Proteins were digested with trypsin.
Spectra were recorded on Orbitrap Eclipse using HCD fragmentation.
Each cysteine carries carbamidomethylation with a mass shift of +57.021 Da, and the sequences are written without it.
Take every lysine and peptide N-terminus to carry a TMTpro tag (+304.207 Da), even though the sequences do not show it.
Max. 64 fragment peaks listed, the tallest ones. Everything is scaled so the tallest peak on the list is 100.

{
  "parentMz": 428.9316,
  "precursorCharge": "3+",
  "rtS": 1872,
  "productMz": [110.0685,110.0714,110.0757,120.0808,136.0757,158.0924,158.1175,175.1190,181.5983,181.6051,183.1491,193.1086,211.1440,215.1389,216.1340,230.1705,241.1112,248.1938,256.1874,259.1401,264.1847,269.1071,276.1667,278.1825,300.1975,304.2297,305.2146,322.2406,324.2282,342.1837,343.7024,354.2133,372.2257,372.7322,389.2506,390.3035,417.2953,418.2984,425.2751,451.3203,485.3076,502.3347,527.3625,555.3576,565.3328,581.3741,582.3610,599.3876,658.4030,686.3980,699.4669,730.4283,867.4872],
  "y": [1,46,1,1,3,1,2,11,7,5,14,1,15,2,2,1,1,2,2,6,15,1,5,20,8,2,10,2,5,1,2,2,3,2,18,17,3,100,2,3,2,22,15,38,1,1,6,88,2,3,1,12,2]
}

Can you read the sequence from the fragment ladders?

For the precursor at m/z 428.9316 in charge state 3+, the neutral mass is 1283.773 Da.

Start at 19.018 (water plus a proton) and follow the y series from the C-terminus:
y1 175.1190: +156.1012 = R
y2 276.1667: +101.0477 = T
y3 389.2506: +113.0839 = L/I
y4 502.3347: +113.0841 = L/I
y5 599.3876: +97.0529 = P
y6 730.4283: +131.0407 = M
y7 867.4872: +137.0589 = H
What is left from the last y ion to MH+: 417.29 = L/I with the terminal +304.21

b series read N-terminus first; origin at a proton (1.007):
b1 418.2984: +417.2911 = L/I with the terminal +304.21
b2 555.3576: +137.0592 = H
b3 686.3980: +131.0404 = M

The matched peptide is LHMPLLTR, calculated mass 1283.771 Da. Caveat: nothing in these steps tells L from I.

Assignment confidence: 99%
Ion assignments: 110.0714: H immonium; 158.0924: y1-NH3; 175.1190: y1; 183.1491: internal PL-CO; 211.1440: internal PL; 215.1389: internal LT; 241.1112: internal HM-CO; 259.1401: y2-NH3; 269.1071: internal HM; 276.1667: y2; 278.1825: b2²⁺; 300.1975: y5²⁺; 305.2146: tag ion; 324.2282: internal PLL; 342.1837: internal MPL; 343.7024: b3²⁺; 372.2257: y3-NH3; 389.2506: y3; 390.3035: a1; 418.2984: b1; 425.2751: internal PLLT; 485.3076: y4-NH3; 502.3347: y4; 527.3625: a2; 555.3576: b2; 581.3741: y5-H2O; 582.3610: y5-NH3; 599.3876: y5; 658.4030: a3; 686.3980: b3; 730.4283: y6; 867.4872: y7